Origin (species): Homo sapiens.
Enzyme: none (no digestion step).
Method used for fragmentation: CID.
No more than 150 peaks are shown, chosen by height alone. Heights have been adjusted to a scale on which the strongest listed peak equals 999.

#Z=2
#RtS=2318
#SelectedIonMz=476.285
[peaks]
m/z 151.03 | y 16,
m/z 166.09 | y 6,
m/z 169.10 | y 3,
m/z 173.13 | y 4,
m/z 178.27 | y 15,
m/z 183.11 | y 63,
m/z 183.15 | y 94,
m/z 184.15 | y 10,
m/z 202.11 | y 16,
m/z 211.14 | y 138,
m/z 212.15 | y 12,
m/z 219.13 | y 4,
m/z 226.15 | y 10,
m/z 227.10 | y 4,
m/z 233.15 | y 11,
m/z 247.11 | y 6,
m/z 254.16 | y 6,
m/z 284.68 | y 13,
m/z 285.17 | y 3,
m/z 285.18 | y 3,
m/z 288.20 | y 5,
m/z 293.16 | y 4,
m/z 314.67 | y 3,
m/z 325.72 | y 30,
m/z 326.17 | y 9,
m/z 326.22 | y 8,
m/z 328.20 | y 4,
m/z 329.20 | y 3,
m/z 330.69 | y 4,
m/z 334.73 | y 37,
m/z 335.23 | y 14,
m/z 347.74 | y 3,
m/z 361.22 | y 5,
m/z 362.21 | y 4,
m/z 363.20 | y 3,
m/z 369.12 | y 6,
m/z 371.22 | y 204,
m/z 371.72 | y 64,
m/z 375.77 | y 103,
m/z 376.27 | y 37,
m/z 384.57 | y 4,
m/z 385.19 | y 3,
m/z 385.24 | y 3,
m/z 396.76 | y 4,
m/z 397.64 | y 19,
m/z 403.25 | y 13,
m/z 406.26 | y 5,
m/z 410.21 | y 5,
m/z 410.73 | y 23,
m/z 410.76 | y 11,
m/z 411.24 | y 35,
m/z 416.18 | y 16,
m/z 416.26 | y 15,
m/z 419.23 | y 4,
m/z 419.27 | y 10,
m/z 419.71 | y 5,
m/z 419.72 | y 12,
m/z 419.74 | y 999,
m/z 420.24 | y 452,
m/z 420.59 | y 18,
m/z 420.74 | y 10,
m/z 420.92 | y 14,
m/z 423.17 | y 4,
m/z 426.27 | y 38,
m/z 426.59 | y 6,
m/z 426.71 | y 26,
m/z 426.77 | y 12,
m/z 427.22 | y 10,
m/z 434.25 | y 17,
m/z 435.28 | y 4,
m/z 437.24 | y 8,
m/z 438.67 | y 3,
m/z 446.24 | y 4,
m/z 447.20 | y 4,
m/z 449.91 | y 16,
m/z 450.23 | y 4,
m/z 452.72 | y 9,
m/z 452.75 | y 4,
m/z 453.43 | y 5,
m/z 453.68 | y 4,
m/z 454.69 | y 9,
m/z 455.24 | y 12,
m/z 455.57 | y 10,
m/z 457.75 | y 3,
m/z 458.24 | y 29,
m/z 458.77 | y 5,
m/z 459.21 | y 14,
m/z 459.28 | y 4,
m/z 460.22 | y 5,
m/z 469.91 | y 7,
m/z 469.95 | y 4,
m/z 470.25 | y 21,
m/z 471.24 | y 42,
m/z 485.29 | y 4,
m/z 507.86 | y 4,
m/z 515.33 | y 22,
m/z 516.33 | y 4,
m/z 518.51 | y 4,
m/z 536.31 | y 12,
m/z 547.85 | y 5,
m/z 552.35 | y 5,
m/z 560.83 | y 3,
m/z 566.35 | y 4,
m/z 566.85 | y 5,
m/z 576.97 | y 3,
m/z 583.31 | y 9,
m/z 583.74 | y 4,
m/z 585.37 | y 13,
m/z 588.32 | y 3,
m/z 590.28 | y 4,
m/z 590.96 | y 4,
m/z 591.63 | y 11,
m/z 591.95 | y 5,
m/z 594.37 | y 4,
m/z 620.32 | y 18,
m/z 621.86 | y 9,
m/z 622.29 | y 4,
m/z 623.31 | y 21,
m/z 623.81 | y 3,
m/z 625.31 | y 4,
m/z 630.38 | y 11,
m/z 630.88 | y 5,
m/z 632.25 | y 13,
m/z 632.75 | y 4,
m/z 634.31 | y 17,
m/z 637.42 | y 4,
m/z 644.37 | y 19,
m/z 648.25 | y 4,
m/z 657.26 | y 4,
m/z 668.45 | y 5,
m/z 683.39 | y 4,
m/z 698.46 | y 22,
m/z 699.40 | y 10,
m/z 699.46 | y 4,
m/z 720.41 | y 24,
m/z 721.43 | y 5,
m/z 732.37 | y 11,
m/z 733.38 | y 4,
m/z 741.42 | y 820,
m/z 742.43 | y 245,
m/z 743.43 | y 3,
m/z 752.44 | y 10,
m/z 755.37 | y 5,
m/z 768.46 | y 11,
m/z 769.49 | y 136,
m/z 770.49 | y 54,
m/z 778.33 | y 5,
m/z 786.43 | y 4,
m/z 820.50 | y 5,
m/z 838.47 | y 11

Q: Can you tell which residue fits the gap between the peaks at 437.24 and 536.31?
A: The separation is 99.07, consistent with valine (V) at residue mass 99.07.

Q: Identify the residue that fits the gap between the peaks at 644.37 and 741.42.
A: Observed 97.05, residue mass 97.05, matched to proline (P).

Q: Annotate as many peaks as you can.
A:
- a2, 183.15
- a2 M+1, 184.15
- b2, 211.14
- b2 M+1, 212.15
- internal PE, 227.10
- internal QR, 285.17
- y2, 288.20
- internal PEV, 326.17
- y6-H2O^2, 362.21
- y6^2, 371.22
- y6^2 M+1, 371.72
- b7^2, 410.73
- y3, 416.26
- y7^2, 419.74
- y7^2 M+1, 420.24
- y7^2 M+2, 420.74
- b4, 437.24
- y4, 515.33
- y4 M+1, 516.33
- b5, 536.31
- y5, 644.37
- y6, 741.42
- y6 M+1, 742.43
- y6 M+2, 743.43
- y7, 838.47

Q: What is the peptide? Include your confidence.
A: IPPEVQRI
How sure: 99%

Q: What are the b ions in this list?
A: b2, b4, b5 and b7.

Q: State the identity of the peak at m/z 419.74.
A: Ion y7^2 is the peak at m/z 419.74: the last 7 residues (PPEVQRI), charge 2+.

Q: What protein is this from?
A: ER membrane protein complex subunit 1 (EMC1, Q8N766), residues 700 to 707.